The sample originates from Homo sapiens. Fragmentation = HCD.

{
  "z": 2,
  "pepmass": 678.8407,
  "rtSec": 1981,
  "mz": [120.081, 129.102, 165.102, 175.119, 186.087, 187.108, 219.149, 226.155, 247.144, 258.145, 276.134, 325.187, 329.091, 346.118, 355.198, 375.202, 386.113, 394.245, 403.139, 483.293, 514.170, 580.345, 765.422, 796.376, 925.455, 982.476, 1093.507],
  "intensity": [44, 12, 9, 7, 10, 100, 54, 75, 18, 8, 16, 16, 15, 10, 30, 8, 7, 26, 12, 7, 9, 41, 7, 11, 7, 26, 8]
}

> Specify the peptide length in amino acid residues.
13 amino acid residues.

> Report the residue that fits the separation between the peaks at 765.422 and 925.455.
Taking the difference yields 160.033, in agreement with cysteine (C) with carbamidomethylation, residue mass 160.031.

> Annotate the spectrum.
- y2, 187.108
- y3, 258.145
- y4, 355.198
- y5, 483.293
- y6, 580.345
- y8, 765.422
- y9, 925.455
- y10, 982.476
- b2, 247.144
- b3, 375.202
- y11-NH3, 1093.507
- a2, 219.149
- internal-QG, 186.087
- internal-PK, 226.155
- internal-FQ, 276.134
- internal-QGC(cam), 346.118
- internal-PKPA, 394.245
- internal-QGC(cam)G, 403.139
- F immonium, 120.081

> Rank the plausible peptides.
VFQGC(cam)GQPKPAPA
Assignment confidence: near certain, 99%

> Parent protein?
Glypican-6 (GPC6, Q9Y625), residues 337 to 349.

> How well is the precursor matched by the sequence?
Referenced to the computed m/z of 678.8401, the error is +0.9 ppm.

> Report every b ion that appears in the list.
b2 and b3.